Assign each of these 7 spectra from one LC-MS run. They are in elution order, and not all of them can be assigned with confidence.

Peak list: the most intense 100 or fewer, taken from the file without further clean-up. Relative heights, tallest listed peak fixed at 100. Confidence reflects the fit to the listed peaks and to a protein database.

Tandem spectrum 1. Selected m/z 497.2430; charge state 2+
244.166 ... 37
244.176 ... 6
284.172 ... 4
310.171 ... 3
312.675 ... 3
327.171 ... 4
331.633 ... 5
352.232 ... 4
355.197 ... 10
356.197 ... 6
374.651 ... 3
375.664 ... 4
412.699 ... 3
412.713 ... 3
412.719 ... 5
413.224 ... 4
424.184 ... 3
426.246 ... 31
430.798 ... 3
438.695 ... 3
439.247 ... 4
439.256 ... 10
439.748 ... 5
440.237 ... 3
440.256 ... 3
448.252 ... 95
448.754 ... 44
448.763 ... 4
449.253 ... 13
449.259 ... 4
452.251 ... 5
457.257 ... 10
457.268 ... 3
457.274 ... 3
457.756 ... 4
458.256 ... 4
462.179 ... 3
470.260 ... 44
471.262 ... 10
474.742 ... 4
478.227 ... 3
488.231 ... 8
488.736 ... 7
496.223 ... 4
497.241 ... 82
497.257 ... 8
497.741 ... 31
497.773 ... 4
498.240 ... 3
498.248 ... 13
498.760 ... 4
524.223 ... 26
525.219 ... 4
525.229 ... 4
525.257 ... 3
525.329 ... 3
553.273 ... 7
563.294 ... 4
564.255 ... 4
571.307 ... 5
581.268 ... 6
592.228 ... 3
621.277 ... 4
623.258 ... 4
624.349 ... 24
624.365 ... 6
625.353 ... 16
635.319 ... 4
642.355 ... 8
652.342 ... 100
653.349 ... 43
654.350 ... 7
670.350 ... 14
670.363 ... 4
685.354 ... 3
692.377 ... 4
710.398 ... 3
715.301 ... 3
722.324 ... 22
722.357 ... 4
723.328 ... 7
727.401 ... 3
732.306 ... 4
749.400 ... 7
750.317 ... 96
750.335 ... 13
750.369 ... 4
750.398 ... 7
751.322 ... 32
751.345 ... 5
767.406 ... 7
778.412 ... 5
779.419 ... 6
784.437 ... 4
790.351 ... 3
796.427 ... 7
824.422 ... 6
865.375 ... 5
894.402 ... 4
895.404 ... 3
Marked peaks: y(2) (244.166) | y(3)-H2O (355.197) | b(6)++ (375.664) | b(7)++ (424.184) | b(4)-H3PO4 (426.246) | y(7)-H2O++ (438.695) | p-H3PO4++ (448.252) | p-H3PO4++ M+1 (448.754) | p-H3PO4++ M+2 (449.253) | p-H3PO4++ M+2 (449.259) | y(4)-H2O (452.251) | y(4) (470.260) | y(4) M+1 (471.262) | p-H2O++ (488.231) | p-H2O++ M+1 (488.736) | a(4) (496.223) | p++ (497.241) | p++ M+1 (497.741) | p++ M+2 (498.240) | b(4) (524.223) | b(4) M+1 (525.229) | y(5) (571.307) | b(5) (621.277) | b(6)-H3PO4 (652.342) | b(6)-H3PO4 M+1 (653.349) | b(6)-H3PO4 M+2 (654.350) | a(6) (722.324) | a(6) M+1 (723.328) | y(6) (727.401) | b(6)-H2O (732.306) | b(7)-H3PO4 (749.400) | b(6) (750.317) | y(7)-H3PO4 (796.427) | y(7) (894.402) | y(7) M+1 (895.404)
Best candidate: VS(ph)RTPEPK (0.95) or VSRT(ph)PEPK (0.05)
The doubt is over which residue is modified.
Chemical formula: C39H69N12O16P

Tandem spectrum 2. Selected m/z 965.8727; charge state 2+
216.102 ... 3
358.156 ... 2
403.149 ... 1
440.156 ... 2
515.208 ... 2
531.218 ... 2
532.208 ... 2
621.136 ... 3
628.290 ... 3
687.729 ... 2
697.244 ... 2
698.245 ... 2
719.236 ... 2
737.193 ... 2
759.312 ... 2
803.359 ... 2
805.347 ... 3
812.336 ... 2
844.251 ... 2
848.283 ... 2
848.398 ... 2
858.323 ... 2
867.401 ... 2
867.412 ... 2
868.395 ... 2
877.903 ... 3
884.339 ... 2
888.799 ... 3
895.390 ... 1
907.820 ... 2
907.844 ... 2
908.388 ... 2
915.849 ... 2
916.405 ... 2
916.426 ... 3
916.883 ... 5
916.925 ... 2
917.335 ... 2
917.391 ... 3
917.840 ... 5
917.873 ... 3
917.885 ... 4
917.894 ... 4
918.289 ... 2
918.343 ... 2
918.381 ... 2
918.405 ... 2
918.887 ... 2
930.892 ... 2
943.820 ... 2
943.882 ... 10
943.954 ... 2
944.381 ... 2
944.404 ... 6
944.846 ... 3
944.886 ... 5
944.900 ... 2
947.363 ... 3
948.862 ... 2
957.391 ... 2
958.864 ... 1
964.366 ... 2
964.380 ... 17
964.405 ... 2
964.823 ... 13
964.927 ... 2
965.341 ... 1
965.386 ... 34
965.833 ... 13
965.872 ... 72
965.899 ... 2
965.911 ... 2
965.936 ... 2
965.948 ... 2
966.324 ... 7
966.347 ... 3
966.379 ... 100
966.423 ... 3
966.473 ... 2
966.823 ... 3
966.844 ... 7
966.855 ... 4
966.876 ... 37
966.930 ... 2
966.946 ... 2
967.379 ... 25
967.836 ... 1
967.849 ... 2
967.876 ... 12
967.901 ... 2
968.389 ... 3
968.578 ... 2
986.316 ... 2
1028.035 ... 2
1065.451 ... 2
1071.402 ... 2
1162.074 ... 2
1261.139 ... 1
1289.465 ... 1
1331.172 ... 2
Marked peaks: y(3) (515.208) | b(6) (719.236) | y(6) (812.336) | b(7) (848.283) | p-H3PO4++ (916.883) | p-H3PO4++ M+1 (917.391) | p-H3PO4++ M+2 (917.885) | p++ (965.872) | y(8)-H2O (1065.451)
Best candidate: HS(ph)SPTEERDEPAY(ph)PR (0.45) or HSS(ph)PTEERDEPAY(ph)PR (0.30) or HSSPT(ph)EERDEPAY(ph)PR (0.10)
The doubt is over which residue is modified.

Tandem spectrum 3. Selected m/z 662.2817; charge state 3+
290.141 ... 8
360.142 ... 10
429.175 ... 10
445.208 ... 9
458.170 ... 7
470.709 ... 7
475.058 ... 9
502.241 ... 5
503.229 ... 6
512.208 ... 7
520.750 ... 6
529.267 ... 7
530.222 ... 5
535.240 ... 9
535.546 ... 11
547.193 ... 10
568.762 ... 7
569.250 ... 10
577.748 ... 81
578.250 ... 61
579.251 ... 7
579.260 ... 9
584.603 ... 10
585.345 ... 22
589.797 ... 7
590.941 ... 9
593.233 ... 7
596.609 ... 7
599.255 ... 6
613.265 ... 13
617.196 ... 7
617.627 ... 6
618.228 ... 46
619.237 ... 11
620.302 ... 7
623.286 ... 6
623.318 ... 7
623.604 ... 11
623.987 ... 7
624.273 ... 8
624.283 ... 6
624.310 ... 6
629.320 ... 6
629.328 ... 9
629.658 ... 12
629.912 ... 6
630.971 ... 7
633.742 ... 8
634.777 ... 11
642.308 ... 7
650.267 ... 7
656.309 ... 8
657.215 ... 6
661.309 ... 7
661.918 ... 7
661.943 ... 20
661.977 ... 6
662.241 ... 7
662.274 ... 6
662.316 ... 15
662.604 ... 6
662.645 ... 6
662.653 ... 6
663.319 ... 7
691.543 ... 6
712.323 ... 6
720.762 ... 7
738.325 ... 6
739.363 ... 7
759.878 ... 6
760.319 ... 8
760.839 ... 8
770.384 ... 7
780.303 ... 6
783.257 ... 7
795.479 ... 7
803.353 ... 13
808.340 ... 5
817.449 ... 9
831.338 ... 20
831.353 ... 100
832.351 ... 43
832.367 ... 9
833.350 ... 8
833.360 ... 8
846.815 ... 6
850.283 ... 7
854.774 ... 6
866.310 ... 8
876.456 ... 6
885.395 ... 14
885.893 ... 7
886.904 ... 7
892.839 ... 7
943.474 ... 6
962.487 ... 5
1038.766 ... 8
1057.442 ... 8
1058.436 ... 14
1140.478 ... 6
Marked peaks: y(3) (547.193) | y(10)++ (577.748) | y(10)++ M+1 (578.250) | b(11)++ (599.255) | y(11)++ (613.265) | y(4) (618.228) | y(4) M+1 (619.237) | b(12)++ (634.777) | b(6) (760.319) | a(7) (803.353) | b(7) (831.353) | b(7) M+1 (832.351) | b(7) M+2 (833.350) | b(7) M+2 (833.360) | y(9) (1057.442) | b(10) (1140.478)
Best candidate: RSEEEEAPPDGAVAEY(ph)R (0.99)
Chemical formula: C79H122N23O35P

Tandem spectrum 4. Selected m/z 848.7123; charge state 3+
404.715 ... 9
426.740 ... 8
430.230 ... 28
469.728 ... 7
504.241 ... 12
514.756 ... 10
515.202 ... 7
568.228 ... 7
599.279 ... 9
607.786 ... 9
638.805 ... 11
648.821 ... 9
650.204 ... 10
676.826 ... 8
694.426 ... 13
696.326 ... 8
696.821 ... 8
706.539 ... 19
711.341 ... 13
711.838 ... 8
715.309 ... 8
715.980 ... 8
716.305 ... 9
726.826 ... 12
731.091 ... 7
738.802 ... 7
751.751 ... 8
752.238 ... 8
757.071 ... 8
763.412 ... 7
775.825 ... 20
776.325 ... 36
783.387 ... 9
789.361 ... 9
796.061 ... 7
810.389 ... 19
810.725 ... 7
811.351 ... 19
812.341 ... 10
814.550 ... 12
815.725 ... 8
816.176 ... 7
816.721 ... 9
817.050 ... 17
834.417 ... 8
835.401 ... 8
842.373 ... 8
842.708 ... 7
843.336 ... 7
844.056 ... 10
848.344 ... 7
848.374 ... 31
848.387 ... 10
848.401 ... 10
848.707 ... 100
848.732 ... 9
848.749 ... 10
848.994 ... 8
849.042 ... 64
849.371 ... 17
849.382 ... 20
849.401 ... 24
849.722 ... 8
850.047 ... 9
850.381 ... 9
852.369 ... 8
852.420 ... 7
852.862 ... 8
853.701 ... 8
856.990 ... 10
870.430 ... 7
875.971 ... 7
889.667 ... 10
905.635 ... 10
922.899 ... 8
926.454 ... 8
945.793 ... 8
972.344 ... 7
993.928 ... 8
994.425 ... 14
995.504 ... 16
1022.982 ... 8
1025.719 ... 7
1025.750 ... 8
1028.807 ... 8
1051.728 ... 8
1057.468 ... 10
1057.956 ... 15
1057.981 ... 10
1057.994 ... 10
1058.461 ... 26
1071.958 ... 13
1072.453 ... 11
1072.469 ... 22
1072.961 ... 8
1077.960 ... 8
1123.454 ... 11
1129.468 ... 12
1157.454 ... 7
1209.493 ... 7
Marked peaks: y(4) (430.230) | y(10)-H3PO4++ (469.728) | b(16)++ (711.341) | b(16)++ M+1 (711.838) | y(16)-H3PO4++ (726.826) | y(16)++ (775.825) | y(16)++ M+1 (776.325) | b(18)-H3PO4++ (789.361) | y(17)++ (811.351) | b(9)-H2O (834.417) | b(9) (852.420) | b(23)++ (1057.956) | b(23)++ M+1 (1058.461) | y(11) (1123.454)
Best candidate: GGAHLTESVAAPDSGASS(ph)PAAAEPGEK (0.65) or GGAHLTESVAAPDSGAS(ph)SPAAAEPGEK (0.20)
The doubt is over which residue is modified.

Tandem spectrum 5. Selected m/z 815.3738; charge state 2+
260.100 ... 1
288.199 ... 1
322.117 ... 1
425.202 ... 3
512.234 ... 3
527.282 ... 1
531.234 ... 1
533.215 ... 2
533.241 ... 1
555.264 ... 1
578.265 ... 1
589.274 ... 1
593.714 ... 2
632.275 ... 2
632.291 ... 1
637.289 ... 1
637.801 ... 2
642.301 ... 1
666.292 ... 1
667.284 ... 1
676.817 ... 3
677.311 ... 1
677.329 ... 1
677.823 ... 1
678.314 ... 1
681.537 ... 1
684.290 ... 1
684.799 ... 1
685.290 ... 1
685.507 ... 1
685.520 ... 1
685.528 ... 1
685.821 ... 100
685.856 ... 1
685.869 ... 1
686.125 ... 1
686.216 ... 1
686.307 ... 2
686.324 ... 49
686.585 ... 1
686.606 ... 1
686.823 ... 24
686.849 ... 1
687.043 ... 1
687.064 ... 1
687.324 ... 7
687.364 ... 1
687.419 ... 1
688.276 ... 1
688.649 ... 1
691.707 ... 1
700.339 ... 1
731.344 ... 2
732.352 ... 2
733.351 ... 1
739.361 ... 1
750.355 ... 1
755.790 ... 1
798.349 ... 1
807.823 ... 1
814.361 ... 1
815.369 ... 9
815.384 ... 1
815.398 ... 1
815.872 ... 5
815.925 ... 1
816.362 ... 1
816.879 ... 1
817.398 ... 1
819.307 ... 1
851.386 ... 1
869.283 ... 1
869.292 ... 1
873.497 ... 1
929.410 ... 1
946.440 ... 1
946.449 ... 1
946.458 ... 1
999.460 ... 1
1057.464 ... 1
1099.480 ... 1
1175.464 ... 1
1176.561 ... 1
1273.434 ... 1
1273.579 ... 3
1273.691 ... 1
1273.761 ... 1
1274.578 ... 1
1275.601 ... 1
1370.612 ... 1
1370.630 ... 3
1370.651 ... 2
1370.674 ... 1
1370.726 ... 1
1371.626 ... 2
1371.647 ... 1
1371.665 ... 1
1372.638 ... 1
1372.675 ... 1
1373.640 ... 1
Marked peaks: y(2) (288.199) | int. PPTE (425.202) | int. PPTES (512.234) | y(3) (531.234) | b(5) (555.264) | y(4) (632.275) | y(10)++ (637.289) | b(6)-H2O (666.292) | b(6)-NH3 (667.284) | y(11)-H2O++ (676.817) | b(6) (684.290) | b(6) M+1 (685.290) | y(11)++ (685.821) | y(5) (731.344) | y(5) M+1 (732.352) | y(5) M+2 (733.351) | p++ (815.369) | p++ M+1 (815.872) | y(7)-NH3 (929.410) | y(7) (946.440) | y(8)-H2O (1057.464) | y(10) (1273.579) | y(10) M+1 (1274.578) | y(11) (1370.630)
Best candidate: MQPPTESQVTY(ph)LR (0.85) or another sequence or form (0.15)
Chemical formula: C67H109N18O25PS

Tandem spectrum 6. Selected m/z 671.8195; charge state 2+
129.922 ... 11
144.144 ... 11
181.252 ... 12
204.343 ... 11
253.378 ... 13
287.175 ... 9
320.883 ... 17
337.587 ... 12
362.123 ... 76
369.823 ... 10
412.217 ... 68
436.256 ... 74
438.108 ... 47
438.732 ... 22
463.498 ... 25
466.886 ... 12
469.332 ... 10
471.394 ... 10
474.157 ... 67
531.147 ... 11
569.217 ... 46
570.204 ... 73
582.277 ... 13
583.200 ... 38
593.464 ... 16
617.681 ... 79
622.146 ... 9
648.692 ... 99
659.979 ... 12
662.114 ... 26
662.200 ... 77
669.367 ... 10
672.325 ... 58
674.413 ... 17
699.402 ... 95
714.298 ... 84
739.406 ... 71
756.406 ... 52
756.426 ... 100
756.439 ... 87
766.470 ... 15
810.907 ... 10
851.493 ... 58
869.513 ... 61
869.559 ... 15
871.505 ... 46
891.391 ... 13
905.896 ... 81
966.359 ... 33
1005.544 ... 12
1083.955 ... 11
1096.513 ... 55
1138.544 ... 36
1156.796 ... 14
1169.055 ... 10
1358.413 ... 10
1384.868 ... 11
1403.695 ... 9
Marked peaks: y(6) (699.402) | y(7)-NH3 (739.406) | y(7) (756.426) | y(8)-H2O (851.493) | y(8) (869.513) | b(8)-H2O (966.359)
Best candidate: ETY(ph)LGPNEVLK (0.70) or ET(ph)YLGPNEVLK (0.20)
The doubt is over which residue is modified.

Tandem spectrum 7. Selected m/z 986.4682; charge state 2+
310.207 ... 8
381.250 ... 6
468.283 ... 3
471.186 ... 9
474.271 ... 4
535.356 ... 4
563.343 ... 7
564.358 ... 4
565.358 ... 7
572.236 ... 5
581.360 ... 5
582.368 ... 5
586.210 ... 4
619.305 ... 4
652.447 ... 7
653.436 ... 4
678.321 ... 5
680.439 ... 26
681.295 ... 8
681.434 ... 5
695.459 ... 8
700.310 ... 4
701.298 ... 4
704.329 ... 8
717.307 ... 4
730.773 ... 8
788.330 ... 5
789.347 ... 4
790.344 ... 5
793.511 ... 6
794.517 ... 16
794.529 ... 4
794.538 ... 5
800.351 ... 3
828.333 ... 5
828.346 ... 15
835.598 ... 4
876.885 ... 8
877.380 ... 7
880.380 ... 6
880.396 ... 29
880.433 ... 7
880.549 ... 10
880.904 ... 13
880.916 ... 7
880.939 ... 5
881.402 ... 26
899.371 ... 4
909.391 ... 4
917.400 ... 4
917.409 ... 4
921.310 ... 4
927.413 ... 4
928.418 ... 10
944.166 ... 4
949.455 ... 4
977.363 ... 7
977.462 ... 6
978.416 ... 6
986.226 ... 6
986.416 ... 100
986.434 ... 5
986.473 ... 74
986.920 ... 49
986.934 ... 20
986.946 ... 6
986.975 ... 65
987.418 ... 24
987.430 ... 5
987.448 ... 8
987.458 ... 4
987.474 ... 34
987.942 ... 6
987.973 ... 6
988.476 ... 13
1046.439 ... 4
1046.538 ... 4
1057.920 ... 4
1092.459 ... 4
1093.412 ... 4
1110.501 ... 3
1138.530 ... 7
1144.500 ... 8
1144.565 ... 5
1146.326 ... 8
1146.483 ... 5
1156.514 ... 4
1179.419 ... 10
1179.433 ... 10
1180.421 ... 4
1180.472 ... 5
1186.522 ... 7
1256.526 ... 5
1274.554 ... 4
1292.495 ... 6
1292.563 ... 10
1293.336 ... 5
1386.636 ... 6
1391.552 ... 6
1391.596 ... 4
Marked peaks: b(3) (310.207) | b(4) (381.250) | b(5) (468.283) | b(6) (581.360) | y(5) (619.305) | b(7) (680.439) | b(8) (793.511) | y(15)++ (880.396) | b(9) (880.549) | y(15)++ M+1 (880.904) | y(15)++ M+2 (881.402) | y(16)-NH3++ (928.418) | y(7) (977.363) | p-H2O++ (977.462) | p++ (986.473) | y(9) (1179.419) | y(9) M+1 (1180.421) | y(10) (1292.495) | y(11) (1391.552)
Best candidate: VLPASLVISDDY(ph)QTENK (0.99)
Chemical formula: C83H135N20O33P

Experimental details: The sample under study is from Homo sapiens. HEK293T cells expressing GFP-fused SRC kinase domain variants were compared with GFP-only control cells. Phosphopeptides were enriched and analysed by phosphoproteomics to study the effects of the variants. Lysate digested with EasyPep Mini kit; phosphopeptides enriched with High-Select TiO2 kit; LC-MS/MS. Recorded for this sample: strain: HEK293T; material: cell lysate; extract: TiO2 phosphopeptide enrichment. The sample was digested using trypsin.